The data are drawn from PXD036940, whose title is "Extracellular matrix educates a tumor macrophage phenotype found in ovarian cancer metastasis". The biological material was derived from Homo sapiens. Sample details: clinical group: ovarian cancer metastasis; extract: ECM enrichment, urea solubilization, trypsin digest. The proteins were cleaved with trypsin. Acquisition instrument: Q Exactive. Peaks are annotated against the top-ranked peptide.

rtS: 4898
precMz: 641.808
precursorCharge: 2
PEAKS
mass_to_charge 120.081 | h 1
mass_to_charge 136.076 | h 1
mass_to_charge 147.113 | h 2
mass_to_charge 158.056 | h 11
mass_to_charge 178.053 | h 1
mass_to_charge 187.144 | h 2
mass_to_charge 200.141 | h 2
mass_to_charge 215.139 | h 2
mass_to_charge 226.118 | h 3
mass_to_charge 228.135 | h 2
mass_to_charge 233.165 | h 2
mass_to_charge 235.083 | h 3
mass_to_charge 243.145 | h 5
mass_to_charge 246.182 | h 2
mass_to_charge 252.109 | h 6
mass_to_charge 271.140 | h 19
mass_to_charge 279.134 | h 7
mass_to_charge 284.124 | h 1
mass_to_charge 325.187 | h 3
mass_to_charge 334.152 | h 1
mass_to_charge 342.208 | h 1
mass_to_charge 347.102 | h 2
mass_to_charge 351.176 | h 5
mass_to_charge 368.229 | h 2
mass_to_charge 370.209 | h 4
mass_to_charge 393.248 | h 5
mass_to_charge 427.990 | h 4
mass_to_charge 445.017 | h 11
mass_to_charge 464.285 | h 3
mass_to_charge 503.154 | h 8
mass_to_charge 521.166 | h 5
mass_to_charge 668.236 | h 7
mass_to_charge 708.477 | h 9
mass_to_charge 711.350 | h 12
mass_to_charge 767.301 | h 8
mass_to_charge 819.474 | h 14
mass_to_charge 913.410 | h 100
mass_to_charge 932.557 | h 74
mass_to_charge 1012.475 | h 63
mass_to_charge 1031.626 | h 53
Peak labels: y_1 +K at 147.113, y_2 +V at 246.182, y_3 +F at 393.248, y_4 +A at 464.285, y_6 +C(+57.02)S at 711.350, y_8 +SD at 913.410, y_9 +V at 1012.475, b_1 +(+43.01)-N at 158.056, b_2 +I at 271.140, b_3 +V at 370.209, a_2 at 243.145, immonium F at 120.081
Best hit: (+43.01)-NIVSDC(+57.02)SAFVK (prob. 90%)
Modified residues: carbamylation on the N-terminus and carbamidomethylation on C6; Monoisotopic mass: 1281.6023 Da; Bond coverage: 8 of 10; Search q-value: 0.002; Protein match: Long-chain-fatty-acid--CoA ligase 1 (ACSL1, P33121); Position in protein: 292-302; Residues the ladder does not order: S4-D5, C6-S7